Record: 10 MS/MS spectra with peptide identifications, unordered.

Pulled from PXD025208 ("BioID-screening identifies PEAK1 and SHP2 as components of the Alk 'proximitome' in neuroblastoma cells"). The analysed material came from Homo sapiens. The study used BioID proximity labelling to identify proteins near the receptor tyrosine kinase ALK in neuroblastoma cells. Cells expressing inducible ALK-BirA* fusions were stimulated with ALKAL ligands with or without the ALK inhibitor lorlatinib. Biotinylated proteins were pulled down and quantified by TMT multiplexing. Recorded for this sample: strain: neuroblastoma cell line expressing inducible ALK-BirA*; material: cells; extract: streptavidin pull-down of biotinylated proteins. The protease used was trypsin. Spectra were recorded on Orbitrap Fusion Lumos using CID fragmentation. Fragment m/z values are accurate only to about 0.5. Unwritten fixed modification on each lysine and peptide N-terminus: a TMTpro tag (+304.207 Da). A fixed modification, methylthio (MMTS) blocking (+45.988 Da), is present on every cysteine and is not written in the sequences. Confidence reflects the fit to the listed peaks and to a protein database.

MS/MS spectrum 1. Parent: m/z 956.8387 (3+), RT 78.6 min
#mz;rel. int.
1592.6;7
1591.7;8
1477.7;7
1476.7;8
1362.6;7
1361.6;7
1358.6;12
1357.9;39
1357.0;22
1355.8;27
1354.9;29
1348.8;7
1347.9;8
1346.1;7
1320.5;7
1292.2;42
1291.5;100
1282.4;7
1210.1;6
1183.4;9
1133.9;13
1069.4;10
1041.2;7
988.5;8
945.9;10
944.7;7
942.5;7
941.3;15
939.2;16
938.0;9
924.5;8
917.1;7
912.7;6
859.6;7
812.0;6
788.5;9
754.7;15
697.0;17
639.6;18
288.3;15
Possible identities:
#1 EQLLAEEEDDDLKEVTDLR (0.99)
Mods: only the fixed ones
Theoretical neutral mass: 2867.4897 Da
Source protein: Leucine-rich repeat and calponin homology domain-containing protein 2 (LRCH2, Q5VUJ6)
Protein positions: 456-474
Labelled peaks: 288.3 y2, 639.6 y8²⁺, 697.0 y9²⁺, 754.7 y10²⁺, 788.5 b4, 812.0 y11²⁺, 859.6 b5, 941.3 y13²⁺, 988.5 b6, 1041.2 y15²⁺, 1069.4 b13²⁺, 1133.9 b14²⁺, 1183.4 b15²⁺, 1291.5 b17²⁺, 1347.9 b18²⁺, 1361.6 b9, 1476.7 b10, 1477.7 b10+i, 1591.7 b11, 1592.6 b11+i

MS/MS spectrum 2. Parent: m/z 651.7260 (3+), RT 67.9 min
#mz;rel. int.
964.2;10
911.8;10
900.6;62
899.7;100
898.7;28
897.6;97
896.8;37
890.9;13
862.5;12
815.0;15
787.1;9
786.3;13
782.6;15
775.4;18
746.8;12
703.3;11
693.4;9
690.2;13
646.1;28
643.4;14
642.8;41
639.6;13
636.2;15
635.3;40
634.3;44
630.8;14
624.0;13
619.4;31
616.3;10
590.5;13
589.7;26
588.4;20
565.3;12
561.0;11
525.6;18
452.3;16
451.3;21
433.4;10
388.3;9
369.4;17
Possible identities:
#1 KQALESILASER (0.90)
Mods: only the fixed ones
Theoretical neutral mass: 1952.1552 Da
Source protein: Rab3 GTPase-activating protein non-catalytic subunit (RAB3GAP2, Q9H2M9)
Protein positions: 592-603
Labelled peaks: 369.4 b1²⁺, 388.3 y7²⁺, 433.4 b2²⁺, 525.6 b4²⁺, 690.2 b7²⁺, 746.8 b8²⁺, 775.4 y7

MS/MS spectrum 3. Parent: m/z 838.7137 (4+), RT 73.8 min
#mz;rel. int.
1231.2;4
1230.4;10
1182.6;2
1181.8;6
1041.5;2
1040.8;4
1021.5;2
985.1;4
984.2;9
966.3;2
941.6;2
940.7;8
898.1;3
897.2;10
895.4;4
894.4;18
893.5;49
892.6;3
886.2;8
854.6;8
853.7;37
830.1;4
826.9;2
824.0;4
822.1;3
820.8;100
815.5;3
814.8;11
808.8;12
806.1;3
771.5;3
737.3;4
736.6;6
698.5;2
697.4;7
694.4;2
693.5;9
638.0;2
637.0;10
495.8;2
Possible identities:
#1 FSSAPVPPNALSSSPAPNIQTGRPLVLSSR (0.90)
Mods: only the fixed ones
Theoretical neutral mass: 3350.8271 Da
Source protein: Nuclear receptor coactivator 6 (NCOA6, Q14686)
Protein positions: 1708-1737
Labelled peaks: 637.0 b10²⁺, 693.5 b11²⁺, 697.4 b4, 698.5 b4+i, 771.5 y7, 820.8 y24³⁺, 853.7 y16²⁺ or y25³⁺, 886.2 y26³⁺, 893.5 b6, 894.4 b6+i, 897.2 y17²⁺, 940.7 y18²⁺, 984.2 y19²⁺, 1040.8 y20²⁺, 1181.8 y23²⁺, 1230.4 y24²⁺

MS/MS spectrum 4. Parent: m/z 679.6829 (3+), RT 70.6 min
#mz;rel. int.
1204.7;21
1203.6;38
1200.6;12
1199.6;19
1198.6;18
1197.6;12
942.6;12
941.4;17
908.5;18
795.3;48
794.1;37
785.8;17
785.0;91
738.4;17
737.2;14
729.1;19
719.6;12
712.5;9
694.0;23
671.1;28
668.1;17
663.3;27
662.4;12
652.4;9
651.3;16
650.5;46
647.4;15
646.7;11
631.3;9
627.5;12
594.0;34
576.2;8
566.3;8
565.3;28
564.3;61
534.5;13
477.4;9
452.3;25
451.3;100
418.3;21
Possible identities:
#1 CQDETQMISSLK (0.90)
Mods: only the fixed ones
Theoretical neutral mass: 2036.0238 Da
Source protein: Epidermal growth factor receptor substrate 15-like 1 (EPS15L1, Q9UBC2)
Protein positions: 470-481
Labelled peaks: 451.3 y1, 452.3 y1+i, 564.3 y2, 565.3 y2+i, 594.0 b7²⁺, 650.5 b8²⁺, 671.1 y9²⁺, 694.0 b9²⁺, 737.2 b10²⁺, 738.4 y4, 785.0 b11-H2O²⁺, 794.1 b11²⁺

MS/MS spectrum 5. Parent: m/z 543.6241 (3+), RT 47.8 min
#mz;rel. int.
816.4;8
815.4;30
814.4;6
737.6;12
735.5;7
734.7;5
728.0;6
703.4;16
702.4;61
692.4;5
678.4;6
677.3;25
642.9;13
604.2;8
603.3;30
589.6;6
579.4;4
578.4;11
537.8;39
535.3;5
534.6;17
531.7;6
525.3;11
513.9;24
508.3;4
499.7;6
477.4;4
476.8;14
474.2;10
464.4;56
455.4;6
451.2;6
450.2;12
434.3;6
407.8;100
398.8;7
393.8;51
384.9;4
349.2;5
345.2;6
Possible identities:
#1 EQDHLVEEVAR (0.99)
Mods: only the fixed ones
Theoretical neutral mass: 1627.8490 Da
Source protein: HAUS augmin-like complex subunit 6 (HAUS6, Q7Z4H7)
Protein positions: 536-546
Labelled peaks: 345.2 y3, 407.8 b4²⁺, 434.3 b1, 464.4 b5²⁺, 474.2 y4, 476.8 y8²⁺, 513.9 b6²⁺, 525.3 y9-H2O²⁺, 534.6 y9²⁺, 537.8 prec-H2O³⁺, 578.4 b7²⁺, 603.3 y5, 604.2 y5+i, 642.9 b8²⁺, 677.3 b3, 678.4 b3+i, 692.4 b9²⁺, 702.4 y6, 703.4 y6+i, 728.0 b10²⁺, 814.4 b4, 815.4 y7, 816.4 y7+i

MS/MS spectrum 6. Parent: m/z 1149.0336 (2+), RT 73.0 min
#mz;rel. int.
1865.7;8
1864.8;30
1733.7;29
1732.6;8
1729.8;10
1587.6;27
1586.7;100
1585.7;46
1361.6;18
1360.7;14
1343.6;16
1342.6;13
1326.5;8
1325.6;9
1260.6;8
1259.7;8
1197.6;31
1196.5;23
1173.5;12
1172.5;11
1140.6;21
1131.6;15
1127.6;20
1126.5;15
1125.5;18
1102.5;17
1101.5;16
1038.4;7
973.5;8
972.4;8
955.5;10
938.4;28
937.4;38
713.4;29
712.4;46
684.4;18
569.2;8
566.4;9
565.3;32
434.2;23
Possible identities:
#1 EMFPYEASTPTGISASCR (0.99)
Mods: only the fixed ones
Theoretical neutral mass: 2296.0499 Da
Source protein: Lamina-associated polypeptide 2, isoforms beta/gamma (TMPO, P42167)
Protein positions: 347-364
Labelled peaks: 434.2 b1, 565.3 b2, 566.4 b2+i, 569.2 y5, 684.4 a3, 712.4 b3, 937.4 y9, 938.4 y9+i, 972.4 b5, 1038.4 y10, 1101.5 b6, 1125.5 y11, 1126.5 y11+i, 1172.5 b7, 1196.5 y12, 1259.7 b8, 1325.6 y13, 1326.5 y13+i, 1342.6 b9-H2O, 1343.6 b9-NH3, 1360.7 b9, 1585.7 y15, 1732.6 y16

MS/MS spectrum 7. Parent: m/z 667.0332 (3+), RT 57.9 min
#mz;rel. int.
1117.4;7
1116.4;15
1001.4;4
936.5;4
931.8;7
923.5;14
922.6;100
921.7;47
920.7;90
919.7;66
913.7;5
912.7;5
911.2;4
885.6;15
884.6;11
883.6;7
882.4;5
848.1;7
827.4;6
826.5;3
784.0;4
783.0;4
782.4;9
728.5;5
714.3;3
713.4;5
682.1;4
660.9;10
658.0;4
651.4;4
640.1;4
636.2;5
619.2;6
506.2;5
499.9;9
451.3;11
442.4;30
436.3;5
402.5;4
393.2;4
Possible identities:
#1 MSICSEDKK (0.90)
Mods: only the fixed ones
Theoretical neutral mass: 1998.0770 Da
Source protein: Kinase D-interacting substrate of 220 kDa (KIDINS220, Q9ULH0)
Protein positions: 1643-1651
Labelled peaks: 393.2 b4²⁺, 436.3 b1, 442.4 y2²⁺, 451.3 y1, 499.9 y3²⁺, 782.4 y8²⁺, 883.6 y2, 1001.4 b6, 1116.4 b7, 1117.4 b7+i

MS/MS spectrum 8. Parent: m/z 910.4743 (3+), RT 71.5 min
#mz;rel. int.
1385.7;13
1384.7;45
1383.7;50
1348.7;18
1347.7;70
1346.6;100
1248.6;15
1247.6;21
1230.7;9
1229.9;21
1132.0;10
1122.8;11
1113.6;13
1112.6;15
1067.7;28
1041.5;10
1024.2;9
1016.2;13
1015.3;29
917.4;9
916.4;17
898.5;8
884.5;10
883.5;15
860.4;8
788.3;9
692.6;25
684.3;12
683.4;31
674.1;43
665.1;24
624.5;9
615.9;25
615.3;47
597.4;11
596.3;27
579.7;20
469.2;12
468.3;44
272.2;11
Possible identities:
#1 SSFSFSAGTAVPSSASASLSQPVPR (0.90)
Mods: only the fixed ones
Theoretical neutral mass: 2728.3993 Da
Source protein: Lysine-specific demethylase RSBN1L (RSBN1L, Q6PCB5)
Protein positions: 102-126
Labelled peaks: 272.2 y2, 468.3 y4, 469.2 y4+i, 596.3 y5, 597.4 y5+i, 624.5 b10²⁺, 674.1 b11²⁺, 683.4 y6, 684.3 y6+i, 692.6 y14²⁺, 860.4 b5, 883.5 y8, 884.5 y8+i, 1015.3 b19-H2O²⁺, 1024.2 b19²⁺, 1041.5 y10, 1067.7 b20²⁺, 1112.6 y11, 1113.6 y11+i, 1122.8 b21-H2O²⁺, 1132.0 b21²⁺, 1229.9 b23²⁺, 1247.6 b10, 1248.6 b10+i, 1346.6 b11, 1347.7 b11+i, 1383.7 y14, 1384.7 y14+i

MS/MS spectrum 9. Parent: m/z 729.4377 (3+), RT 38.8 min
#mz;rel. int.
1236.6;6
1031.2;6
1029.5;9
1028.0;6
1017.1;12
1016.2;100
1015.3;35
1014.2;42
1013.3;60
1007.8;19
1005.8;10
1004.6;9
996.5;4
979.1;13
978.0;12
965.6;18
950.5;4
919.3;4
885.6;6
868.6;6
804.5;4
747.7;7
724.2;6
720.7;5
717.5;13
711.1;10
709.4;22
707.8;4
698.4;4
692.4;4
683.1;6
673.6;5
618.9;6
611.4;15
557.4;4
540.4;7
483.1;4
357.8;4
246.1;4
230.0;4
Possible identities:
#1 IKDRDEEIQK (0.90)
Mods: only the fixed ones
Theoretical neutral mass: 2185.2888 Da
Source protein: Golgin subfamily A member 5 (GOLGA5, Q8TBA6)
Protein positions: 560-569
Labelled peaks: 611.4 y7²⁺, 618.9 b5²⁺, 692.4 y3, 868.6 b9²⁺, 950.5 y5, 965.6 b3, 1236.6 b5

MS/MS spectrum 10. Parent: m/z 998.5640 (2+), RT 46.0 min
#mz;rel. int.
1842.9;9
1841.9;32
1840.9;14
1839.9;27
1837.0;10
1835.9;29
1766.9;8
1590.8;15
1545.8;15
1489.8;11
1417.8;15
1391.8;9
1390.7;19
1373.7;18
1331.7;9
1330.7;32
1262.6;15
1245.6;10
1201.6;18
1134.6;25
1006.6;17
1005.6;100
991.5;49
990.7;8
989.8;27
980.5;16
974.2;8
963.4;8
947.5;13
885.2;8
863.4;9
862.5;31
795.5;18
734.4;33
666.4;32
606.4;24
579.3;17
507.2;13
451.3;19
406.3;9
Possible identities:
#1 TTVQQEPLESGAK (0.99)
Mods: only the fixed ones
Theoretical neutral mass: 1995.1134 Da
Source protein: YLP motif-containing protein 1 (YLPM1, P49750)
Protein positions: 258-270
Labelled peaks: 406.3 b1, 451.3 y1, 507.2 b2, 579.3 y3, 606.4 b3, 666.4 y4, 734.4 b4, 795.5 y5, 862.5 b5, 863.4 b5+i, 989.8 prec-H2O²⁺, 991.5 b6, 1005.6 y7, 1006.6 y7+i, 1134.6 y8, 1201.6 b8, 1245.6 y9-NH3, 1262.6 y9, 1330.7 b9, 1331.7 b9+i, 1373.7 y10-NH3, 1390.7 y10, 1391.8 y10+i, 1417.8 b10, 1489.8 y11, 1545.8 b12, 1590.8 y12